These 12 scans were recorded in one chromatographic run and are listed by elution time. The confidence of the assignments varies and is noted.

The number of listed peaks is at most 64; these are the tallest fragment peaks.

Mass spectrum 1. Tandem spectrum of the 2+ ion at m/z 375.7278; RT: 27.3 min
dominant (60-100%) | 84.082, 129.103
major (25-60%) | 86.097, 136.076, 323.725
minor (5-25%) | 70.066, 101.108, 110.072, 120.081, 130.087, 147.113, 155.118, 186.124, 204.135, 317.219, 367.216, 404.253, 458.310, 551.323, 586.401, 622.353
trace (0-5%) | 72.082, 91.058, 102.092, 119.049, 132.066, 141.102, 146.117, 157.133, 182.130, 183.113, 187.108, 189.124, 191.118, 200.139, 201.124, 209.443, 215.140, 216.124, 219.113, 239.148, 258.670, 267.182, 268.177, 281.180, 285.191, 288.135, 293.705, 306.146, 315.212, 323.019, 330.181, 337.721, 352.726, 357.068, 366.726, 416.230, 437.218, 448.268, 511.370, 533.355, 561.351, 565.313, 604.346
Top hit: KAFSLGK (99%)
Chemical formula: C35H59N9O9; Backbone bonds with an ion: 6 of 6; Taxon: Arabidopsis thaliana
Marked peaks: 84.082 imm. K-17; 129.103 y1-18; 86.097 imm. L/I; 622.353 y6; 367.216 precursor-17^2; 204.135 y2; 551.323 y5; 147.113 y1; 404.253 y4; 130.087 y1-17; 317.219 y3; 186.124 y2-18; 120.081 imm. F; 101.108 a1; 183.113 b2-17; 306.146 internal-AFS; 288.135 internal-AFS-18; 182.130 b2-18; 604.346 b6; 200.139 b2; 187.108 y2-17; 330.181 b3-17; 366.726 precursor-18^2; 416.230 b4-18

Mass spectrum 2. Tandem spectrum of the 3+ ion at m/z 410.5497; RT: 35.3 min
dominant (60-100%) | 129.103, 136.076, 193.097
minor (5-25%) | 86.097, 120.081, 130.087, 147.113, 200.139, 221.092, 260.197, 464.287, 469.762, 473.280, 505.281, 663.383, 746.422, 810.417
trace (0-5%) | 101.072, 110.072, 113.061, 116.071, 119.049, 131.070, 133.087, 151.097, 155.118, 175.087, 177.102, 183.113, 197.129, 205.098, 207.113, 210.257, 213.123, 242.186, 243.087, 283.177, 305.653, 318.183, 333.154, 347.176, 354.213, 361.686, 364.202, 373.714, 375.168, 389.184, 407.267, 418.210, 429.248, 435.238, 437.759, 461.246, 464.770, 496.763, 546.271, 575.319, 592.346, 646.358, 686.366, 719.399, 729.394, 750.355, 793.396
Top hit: GYAKM(ox)AQGFLK (99%)
Chemical formula: C56H88N14O15S; Backbone bonds with an ion: 9 of 10
Marked peaks: 193.097 a2; 136.076 imm. Y; 129.103 y1-18; 147.113 y1; 746.422 y7-64; 200.139 internal-AK; 810.417 y7; 86.097 imm. L/I; 505.281 y9^2; 464.287 y4; 221.092 b2; 130.087 y1-17; 663.383 y6; 260.197 y2; 473.280 y9-64^2; 120.081 imm. F; 469.762 y8^2; 575.319 y5-17; 437.759 y8-64^2; 101.072 imm. Q; 496.763 y9-17^2; 347.176 internal-AKM(ox); 205.098 internal-GF; 177.102 internal-GF-28; 461.246 y8-17^2; 407.267 y3; 592.346 y5; 793.396 y7-17; 242.186 y2-18; 375.168 b7-17^2; 333.154 internal-QGF; 646.358 y6-17; 318.183 internal-GFL; 418.210 internal-AKM(ox)A

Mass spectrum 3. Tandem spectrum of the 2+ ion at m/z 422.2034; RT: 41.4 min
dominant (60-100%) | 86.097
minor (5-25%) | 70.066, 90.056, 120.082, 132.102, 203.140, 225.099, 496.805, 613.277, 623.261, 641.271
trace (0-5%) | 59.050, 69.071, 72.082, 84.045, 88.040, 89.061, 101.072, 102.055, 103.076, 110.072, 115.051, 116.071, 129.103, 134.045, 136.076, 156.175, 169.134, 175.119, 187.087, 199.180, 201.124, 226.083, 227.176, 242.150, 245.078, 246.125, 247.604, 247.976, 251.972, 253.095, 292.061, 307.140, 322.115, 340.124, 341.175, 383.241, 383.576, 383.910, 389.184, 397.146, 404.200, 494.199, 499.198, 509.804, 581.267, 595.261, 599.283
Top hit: SHDGPFIA (98%)
Chemical formula: C38H54N10O12; Backbone bonds with an ion: 6 of 7
Marked peaks: 86.097 imm. L/I; 641.271 b6; 70.066 imm. P; 90.056 y1; 120.082 imm. F; 613.277 a6; 623.261 b6-18; 225.099 b2; 203.140 y2; 397.146 b4; 340.124 b3; 110.072 imm. H; 494.199 b5; 88.040 imm. D; 322.115 b3-18; 247.604 b5^2; 253.095 internal-HD

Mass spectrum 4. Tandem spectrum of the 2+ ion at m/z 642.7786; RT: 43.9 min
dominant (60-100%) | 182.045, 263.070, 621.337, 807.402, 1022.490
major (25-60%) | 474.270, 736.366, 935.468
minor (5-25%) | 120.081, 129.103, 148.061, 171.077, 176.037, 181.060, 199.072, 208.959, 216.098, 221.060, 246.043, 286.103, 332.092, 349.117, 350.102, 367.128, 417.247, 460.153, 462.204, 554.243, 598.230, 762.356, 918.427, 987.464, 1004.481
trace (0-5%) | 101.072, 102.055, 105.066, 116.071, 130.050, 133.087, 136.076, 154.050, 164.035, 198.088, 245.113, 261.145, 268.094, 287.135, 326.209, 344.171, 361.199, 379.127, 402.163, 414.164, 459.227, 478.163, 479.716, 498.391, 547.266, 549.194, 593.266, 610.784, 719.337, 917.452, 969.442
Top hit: DM(ox)SQADFGRLE (99%)
Chemical formula: C52H81N15O21S; Backbone bonds with an ion: 9 of 10
Marked peaks: 621.337 y5; 1022.490 y9; 807.402 y7; 263.070 b2; 736.366 y6; 474.270 y4; 935.468 y8; 199.072 b2-64; 350.102 b3; 918.427 y8-17; 332.092 b3-18; 216.098 internal-SQ; 1004.481 y9-18; 120.081 imm. F; 286.103 b3-64; 460.153 b4-18; 148.061 y1; 417.247 y3; 549.194 b5; 261.145 y2; 287.135 internal-SQA; 361.199 internal-FGR; 917.452 y8-18; 130.050 y1-18; 101.072 imm. Q; 459.227 y8-18^2; 610.784 precursor-64^2; 478.163 b4; 414.164 b4-64; 402.163 internal-SQAD; 102.055 imm. E; 198.088 internal-SQ-18; 719.337 y6-17

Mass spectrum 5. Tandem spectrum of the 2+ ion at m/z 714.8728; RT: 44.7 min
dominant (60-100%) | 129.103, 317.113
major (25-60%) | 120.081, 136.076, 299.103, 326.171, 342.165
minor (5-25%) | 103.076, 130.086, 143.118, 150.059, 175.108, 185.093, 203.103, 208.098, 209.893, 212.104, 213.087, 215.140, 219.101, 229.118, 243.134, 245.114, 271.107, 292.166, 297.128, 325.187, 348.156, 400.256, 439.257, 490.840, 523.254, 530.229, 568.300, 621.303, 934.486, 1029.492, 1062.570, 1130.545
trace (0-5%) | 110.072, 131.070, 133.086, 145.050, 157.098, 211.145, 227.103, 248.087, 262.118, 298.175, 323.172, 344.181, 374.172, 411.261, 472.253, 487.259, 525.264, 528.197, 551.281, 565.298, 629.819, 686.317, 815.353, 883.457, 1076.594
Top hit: TTYKANKPNLFM via the M+1 peak (85%)
Chemical formula: C65H102N16O18S; Backbone bonds with an ion: 7 of 11
Marked peaks: 136.076 imm. Y; 120.081 imm. F; 203.103 b2; 175.108 a2; 297.128 y2; 185.093 b2-18; 325.187 internal-PNL; 934.486 y8; 621.303 y5; 150.059 y1; 1062.570 y9; 348.156 b3-18; 565.298 b5; 472.253 internal-PNLF

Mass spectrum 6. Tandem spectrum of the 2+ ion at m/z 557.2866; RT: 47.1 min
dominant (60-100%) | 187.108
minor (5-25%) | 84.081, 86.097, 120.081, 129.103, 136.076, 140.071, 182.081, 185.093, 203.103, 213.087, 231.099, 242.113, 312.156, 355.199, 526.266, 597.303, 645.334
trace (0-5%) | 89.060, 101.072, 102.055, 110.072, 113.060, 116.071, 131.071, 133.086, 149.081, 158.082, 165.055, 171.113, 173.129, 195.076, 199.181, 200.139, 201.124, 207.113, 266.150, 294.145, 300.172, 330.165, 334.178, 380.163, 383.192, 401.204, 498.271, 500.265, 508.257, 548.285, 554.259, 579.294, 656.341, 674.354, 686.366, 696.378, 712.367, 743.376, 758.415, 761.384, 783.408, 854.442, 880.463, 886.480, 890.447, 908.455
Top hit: ETVAKYSFPA via the M+1 peak (99%)
Chemical formula: C52H77N11O16; Backbone bonds with an ion: 5 of 9; Taxon: Arabidopsis thaliana
Marked peaks: 187.108 y2; 120.081 imm. F; 84.081 imm. K-17; 136.076 imm. Y; 213.087 b2-18; 312.156 b3-18; 203.103 a2; 526.266 internal-KYSF; 231.099 b2; 173.129 internal-TV-28; 200.139 internal-AK; 383.192 b4-18; 674.354 b6-18; 761.384 b7-18; 102.055 a1; 908.455 b8-18; 783.408 y7; 334.178 y3; 330.165 b3; 401.204 b4; 201.124 internal-TV; 171.113 internal-VA; 712.367 y6

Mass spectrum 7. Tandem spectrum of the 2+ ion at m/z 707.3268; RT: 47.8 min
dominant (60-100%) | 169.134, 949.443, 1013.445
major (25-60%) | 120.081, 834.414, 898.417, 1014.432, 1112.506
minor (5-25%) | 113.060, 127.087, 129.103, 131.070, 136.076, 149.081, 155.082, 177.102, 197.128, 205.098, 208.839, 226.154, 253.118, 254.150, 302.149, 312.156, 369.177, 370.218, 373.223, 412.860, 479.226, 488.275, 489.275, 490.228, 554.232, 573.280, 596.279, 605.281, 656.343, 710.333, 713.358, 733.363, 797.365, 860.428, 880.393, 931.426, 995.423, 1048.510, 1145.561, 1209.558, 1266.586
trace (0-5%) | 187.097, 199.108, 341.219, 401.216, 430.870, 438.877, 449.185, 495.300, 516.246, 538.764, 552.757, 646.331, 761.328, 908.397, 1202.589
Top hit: FGPVDTSRPGM(ox)FS (90%) or FGPVDTSRP(ox)GMFS (5%)
Too few site-determining ions to place the modification firmly.
Chemical formula: C62H92N16O20S; Backbone bonds with an ion: 9 of 12; Taxon: Arabidopsis thaliana
Marked peaks under the best match: 1013.445 y9; 949.443 y9-64; 120.081 imm. F; 898.417 y8; 1112.506 y10; 834.414 y8-64; 605.281 y11^2; 797.365 y7; 312.156 internal-PVD; 554.232 y5; 1048.510 y10-64; 373.223 a4; 860.428 b8; 302.149 b3; 573.280 y11-64^2; 733.363 y7-64; 995.423 y9-18; 710.333 y6; 490.228 y5-64; 254.150 internal-GPV; 369.177 internal-GPVD; 1209.558 y11; 205.098 b2; 1266.586 y12; 880.393 y8-18; 253.118 y2; 1145.561 y11-64; 177.102 a2; 596.279 y11-18^2; 1202.589 y12-64; 646.331 y6-64; 449.185 internal-PGM(ox)F; 516.246 b5; 401.216 b4

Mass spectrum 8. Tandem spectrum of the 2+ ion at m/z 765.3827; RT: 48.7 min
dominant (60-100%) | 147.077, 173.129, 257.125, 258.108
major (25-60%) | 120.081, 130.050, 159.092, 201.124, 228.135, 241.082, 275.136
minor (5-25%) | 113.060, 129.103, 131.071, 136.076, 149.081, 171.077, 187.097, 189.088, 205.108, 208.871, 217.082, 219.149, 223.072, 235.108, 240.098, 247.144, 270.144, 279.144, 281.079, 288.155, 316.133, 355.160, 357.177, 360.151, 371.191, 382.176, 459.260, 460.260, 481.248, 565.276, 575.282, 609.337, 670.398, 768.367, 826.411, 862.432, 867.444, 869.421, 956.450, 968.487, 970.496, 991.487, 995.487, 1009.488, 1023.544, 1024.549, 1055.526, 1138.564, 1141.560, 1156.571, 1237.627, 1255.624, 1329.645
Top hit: SLSTGNSKSFFVQQ (99%)
Chemical formula: C67H104N18O23; Backbone bonds with an ion: 9 of 13; Taxon: Arabidopsis thaliana
Marked peaks: 173.129 a2; 257.125 y2-18; 258.108 y2-17; 147.077 y1; 130.050 y1-17; 201.124 b2; 275.136 y2; 120.081 imm. F; 228.135 internal-VQ; 1156.571 b11; 1009.488 b10; 1255.624 b12; 382.176 internal-SFF; 219.149 internal-FV-28; 270.144 b3-18; 360.151 internal-STGN; 862.432 b9; 189.088 internal-ST; 991.487 b10-18; 247.144 internal-FV; 171.077 internal-ST-18; 371.191 b4-18; 288.155 b3; 970.496 y8; 1141.560 y10; 1329.645 y12; 481.248 internal-SFFV; 235.108 internal-SF; 1237.627 b12-18; 1138.564 b11-18; 357.177 y3-17

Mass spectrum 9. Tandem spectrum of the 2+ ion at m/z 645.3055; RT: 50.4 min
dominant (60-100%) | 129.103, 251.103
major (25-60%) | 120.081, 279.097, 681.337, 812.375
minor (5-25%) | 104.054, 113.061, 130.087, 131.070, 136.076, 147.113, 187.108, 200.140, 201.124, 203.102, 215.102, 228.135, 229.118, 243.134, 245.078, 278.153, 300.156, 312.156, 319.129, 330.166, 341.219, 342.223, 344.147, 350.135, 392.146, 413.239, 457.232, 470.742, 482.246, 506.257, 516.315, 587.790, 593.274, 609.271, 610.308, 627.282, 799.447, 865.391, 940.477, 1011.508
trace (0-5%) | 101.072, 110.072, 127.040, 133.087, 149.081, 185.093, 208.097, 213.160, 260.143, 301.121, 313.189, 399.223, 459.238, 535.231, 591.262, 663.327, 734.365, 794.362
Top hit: DYAKMAQGFMK (99%)
Chemical formula: C57H88N14O16S2; Backbone bonds with an ion: 10 of 10
Marked peaks: 129.103 y1-18; 251.103 a2; 812.375 y7; 279.097 b2; 681.337 y6; 120.081 imm. F; 940.477 y8; 1011.508 y9; 147.113 y1; 200.140 internal-AK; 136.076 imm. Y; 278.153 y2; 470.742 y8^2; 482.246 y4; 130.087 y1-17; 104.054 imm. M; 506.257 y9^2; 865.391 b8; 587.790 y10^2; 609.271 b5; 610.308 y5; 593.274 y5-17; 350.135 b3; 591.262 b5-18; 260.143 y2-18; 101.072 imm. Q; 459.238 internal-KMAQ

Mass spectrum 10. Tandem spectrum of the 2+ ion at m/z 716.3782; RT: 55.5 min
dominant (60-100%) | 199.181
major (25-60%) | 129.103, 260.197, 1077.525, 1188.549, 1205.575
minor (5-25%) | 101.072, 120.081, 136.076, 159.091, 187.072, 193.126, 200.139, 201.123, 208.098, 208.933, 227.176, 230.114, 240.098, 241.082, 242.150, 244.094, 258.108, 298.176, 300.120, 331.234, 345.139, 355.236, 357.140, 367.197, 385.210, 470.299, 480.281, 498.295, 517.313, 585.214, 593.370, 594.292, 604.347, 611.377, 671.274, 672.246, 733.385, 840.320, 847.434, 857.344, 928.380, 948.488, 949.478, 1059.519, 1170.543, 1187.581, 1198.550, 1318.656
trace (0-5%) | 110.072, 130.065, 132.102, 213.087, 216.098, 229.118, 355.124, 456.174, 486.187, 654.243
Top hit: IIQETNESWAKL (99%)
Chemical formula: C64H102N16O21; Backbone bonds with an ion: 11 of 11
Marked peaks: 199.181 a2; 1077.525 y9; 1205.575 y10; 1188.549 y10-17; 260.197 y2; 948.488 y8; 227.176 b2; 594.292 y10-18^2; 101.072 imm. Q; 604.347 y5; 331.234 y3; 200.139 internal-AK; 517.313 y4; 258.108 internal-QE; 847.434 y7; 242.150 internal-IQ; 244.094 internal-NE; 355.236 b3; 159.091 imm. W; 1187.581 y10-18; 733.385 y6; 1059.519 y9-18; 1318.656 y11; 240.098 internal-QE-18; 367.197 y6^2; 345.139 internal-ETN; 230.114 internal-QE-28; 216.098 internal-TN; 132.102 y1

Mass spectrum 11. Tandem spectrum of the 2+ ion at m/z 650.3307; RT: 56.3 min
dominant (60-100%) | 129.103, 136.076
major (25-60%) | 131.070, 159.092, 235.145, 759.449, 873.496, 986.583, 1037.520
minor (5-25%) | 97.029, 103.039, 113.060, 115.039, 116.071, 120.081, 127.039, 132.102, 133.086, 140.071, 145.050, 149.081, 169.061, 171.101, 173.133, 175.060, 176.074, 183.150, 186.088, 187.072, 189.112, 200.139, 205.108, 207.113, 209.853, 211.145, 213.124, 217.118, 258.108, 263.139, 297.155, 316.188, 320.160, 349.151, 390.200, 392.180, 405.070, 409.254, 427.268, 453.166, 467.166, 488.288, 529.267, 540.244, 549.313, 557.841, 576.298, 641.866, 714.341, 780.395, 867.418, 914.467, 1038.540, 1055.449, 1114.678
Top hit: YVGLSGFSVGGEK (80%)
Marked peaks: 136.076 imm. Y; 129.103 y1-18; 235.145 a2; 1037.520 y11; 120.081 imm. F; 867.418 y9; 320.160 b3; 263.139 b2; 780.395 y8; 390.200 y4; 576.298 y6

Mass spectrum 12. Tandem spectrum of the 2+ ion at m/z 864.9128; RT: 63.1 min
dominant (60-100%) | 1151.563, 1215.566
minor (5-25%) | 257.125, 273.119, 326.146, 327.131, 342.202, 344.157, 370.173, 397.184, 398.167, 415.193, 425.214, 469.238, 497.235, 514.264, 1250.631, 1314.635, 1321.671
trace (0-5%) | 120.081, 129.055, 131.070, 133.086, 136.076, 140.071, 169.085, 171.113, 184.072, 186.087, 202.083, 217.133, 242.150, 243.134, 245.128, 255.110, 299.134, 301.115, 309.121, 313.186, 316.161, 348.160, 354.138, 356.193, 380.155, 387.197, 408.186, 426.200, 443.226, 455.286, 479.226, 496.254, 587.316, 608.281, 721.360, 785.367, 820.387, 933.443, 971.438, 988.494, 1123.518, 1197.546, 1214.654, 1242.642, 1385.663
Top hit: ASNAAVPFWRAAGM(ox)TY (90%)
Chemical formula: C78H113N21O22S; Backbone bonds with an ion: 7 of 15
Marked peaks: 1151.563 y10-64; 1215.566 y10; 415.193 b5; 344.157 b4; 273.119 b3; 1250.631 y11-64; 398.167 b5-17; 1314.635 y11; 514.264 b6; 497.235 b6-17; 257.125 internal-NAA; 397.184 b5-18; 1321.671 y12-64; 326.146 b4-18; 327.131 b4-17; 496.254 b6-18; 1385.663 y12; 136.076 imm. Y; 387.197 a5; 255.110 b3-18; 242.150 internal-AAV; 186.087 internal-NA; 356.193 internal-NAAV; 245.128 a3; 785.367 y7; 608.281 y10^2; 316.161 a4; 1197.546 y10-18; 171.113 internal-AV; 1214.654 a12; 184.072 internal-SN-18; 721.360 y7-64; 971.438 y8; 820.387 y15-18^2; 1242.642 b12; 202.083 internal-SN; 120.081 imm. F

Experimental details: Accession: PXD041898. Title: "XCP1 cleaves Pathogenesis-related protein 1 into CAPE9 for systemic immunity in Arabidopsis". The sample was prepared from Arabidopsis thaliana. Untargeted peptidome profiling of salicylic acid-treated Arabidopsis thaliana wild-type leaves to identify endogenous peptides, including the PR1-derived cytokine CAPE9. Leaf powder extracted in 1% TFA, pH adjusted, C18 cleanup, Superdex Peptide size fractionation, C18 ZipTip desalting; nanoUHPLC 95 min gradient 8-40% ACN, Q Exactive HF DDA, top 20. Digestion: trypsin. Which instrument? Q Exactive HF.